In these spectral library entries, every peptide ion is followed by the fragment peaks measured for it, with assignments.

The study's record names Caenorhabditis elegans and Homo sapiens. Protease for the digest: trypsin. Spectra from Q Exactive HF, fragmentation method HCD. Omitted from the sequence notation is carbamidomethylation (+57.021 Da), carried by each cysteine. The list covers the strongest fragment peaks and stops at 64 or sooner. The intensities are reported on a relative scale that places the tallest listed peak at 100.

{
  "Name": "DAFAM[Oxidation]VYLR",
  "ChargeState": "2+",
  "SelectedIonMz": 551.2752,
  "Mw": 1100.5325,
  "MZ": [120.081, 86.097, 704.410, 159.076, 175.119, 171.150, 157.134, 187.071, 633.374, 768.408, 697.375, 851.482, 658.425, 191.117, 451.264, 185.129, 136.076, 147.113, 187.144, 129.102, 110.072, 587.389, 576.302, 189.087, 183.149, 941.460, 239.114, 130.087, 334.141, 102.055, 288.202, 87.056, 916.474, 84.081, 183.112, 219.113, 84.045, 771.511, 617.323, 159.092, 171.076, 217.081, 331.124, 474.302, 200.139, 730.410, 338.181, 199.144, 352.709, 845.430, 201.123, 733.355, 211.143, 185.165, 219.080, 870.420, 215.138, 260.196, 271.175, 426.242, 504.240, 228.135, 141.065, 173.129],
  "rel_int": [100, 54, 33, 31, 27, 22, 22, 21, 20, 17, 16, 14, 13, 13, 13, 12, 12, 12, 12, 11, 11, 10, 10, 10, 10, 10, 9, 8, 8, 8, 7, 7, 7, 7, 7, 7, 7, 7, 6, 6, 6, 6, 6, 6, 5, 5, 5, 5, 5, 5, 5, 5, 5, 5, 5, 4, 4, 4, 4, 4, 4, 4, 4, 4],
  "annotation": ["F immonium", "L/I immonium", "y6-CH4SO", "a2", "y1", "", "", "b2", "y5-CH4SO", "y6", "y5", "y7-CH4SO", "", "internal AF-CO", "y3", "", "Y immonium", "", "", "", "", "", "", "", "", "", "", "", "b3", "", "y2", "", "", "", "", "internal AF", "", "", "", "", "", "", "", "", "", "", "", "", "", "", "", "", "", "", "internal AM[Oxidation]", "", "", "", "y2-NH3", "", "", "", "", ""]
}
Confidence: almost certain, 99%

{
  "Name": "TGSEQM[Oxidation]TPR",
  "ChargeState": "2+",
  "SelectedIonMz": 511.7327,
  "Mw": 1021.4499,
  "MZ": [234.145, 175.119, 159.077, 86.097, 129.103, 272.172, 147.113, 74.061, 648.315, 110.072, 84.081, 131.081, 520.253, 130.086, 158.093, 584.316, 217.081, 244.165, 373.219, 749.299, 228.097, 72.082, 112.087, 189.087, 102.056, 412.229, 800.392, 456.257, 84.045, 250.127, 120.081, 496.182, 216.135, 278.121, 909.328, 131.118, 713.357, 101.072, 246.106, 777.359, 395.204, 447.205, 249.123, 235.118, 266.149, 277.118, 383.205, 864.394, 286.150, 166.062, 229.131, 493.247, 502.173, 199.071, 115.087, 113.071, 186.124, 255.145, 240.097, 129.066, 631.291, 357.142, 133.043, 99.092],
  "rel_int": [100, 88, 80, 77, 74, 64, 64, 49, 47, 45, 44, 44, 36, 30, 30, 29, 28, 27, 27, 26, 25, 25, 24, 23, 23, 22, 22, 21, 21, 21, 20, 19, 19, 19, 18, 18, 17, 17, 17, 17, 16, 15, 15, 15, 14, 14, 14, 14, 14, 14, 13, 13, 13, 13, 13, 13, 13, 12, 12, 12, 11, 11, 11, 11],
  "annotation": ["", "y1", "b2", "", "", "y2", "", "a1", "y5", "", "", "a2", "y4", "", "y1-NH3", "y5-CH4SO", "", "", "y3", "", "b3-H2O", "", "R-NH3 immonium", "", "E immonium", "", "y7-CH4SO", "y4-CH4SO", "E-H2O immonium", "", "", "", "", "", "", "", "y6-CH4SO", "Q immonium", "b3", "y6", "", "", "", "", "", "", "", "y7", "", "", "", "", "", "", "", "", "", "y2-NH3", "", "", "y5-NH3", "b4-H2O", "", ""]
}
Confidence: almost certain, 99%

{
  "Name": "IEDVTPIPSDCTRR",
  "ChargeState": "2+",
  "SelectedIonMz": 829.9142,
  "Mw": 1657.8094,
  "MZ": [570.241, 674.374, 651.335, 592.298, 358.161, 811.420, 187.108, 551.279, 772.371, 175.120, 260.197, 708.843, 455.214, 326.169, 213.087, 159.113, 1084.526, 552.224, 147.113, 243.134, 375.225, 446.209, 298.178, 807.904, 129.103, 631.345, 891.416, 820.909, 655.332, 601.801, 429.236, 558.282, 215.139, 874.394, 1101.557, 355.197, 211.145, 316.150, 387.099, 709.874, 510.256, 504.266, 201.124, 183.149, 130.086, 1418.756, 152.058, 427.179, 754.370, 683.332, 444.297, 782.382, 136.061, 637.317, 298.142, 280.166, 1104.557, 457.228, 574.287, 768.413, 187.145, 272.172, 1502.704, 300.119],
  "rel_int": [100, 48, 38, 33, 32, 28, 28, 27, 24, 24, 24, 20, 19, 18, 18, 17, 17, 14, 13, 13, 13, 12, 12, 12, 11, 11, 11, 11, 11, 10, 9, 9, 9, 9, 9, 8, 8, 7, 7, 7, 7, 7, 6, 6, 6, 6, 6, 6, 6, 6, 5, 5, 5, 5, 5, 5, 5, 5, 5, 5, 5, 5, 5, 4],
  "annotation": ["", "", "y11++", "y4", "b3", "", "", "y9++", "", "y1", "", "y12++", "", "", "", "", "y9-NH3", "", "", "b2", "", "y7++", "internal VTP", "", "", "", "y7", "precursor-H2O++", "b6", "y10++", "a4", "b5", "a2", "y7-NH3", "y9", "", "", "internal DVT", "", "", "internal PIPSD", "", "", "", "", "", "", "", "", "", "", "", "", "b6-H2O", "internal DVT-H2O", "internal VTP-H2O", "", "b4", "y4-H2O", "b7", "", "", "", "internal PSD"]
}
Confidence: almost certain, 99%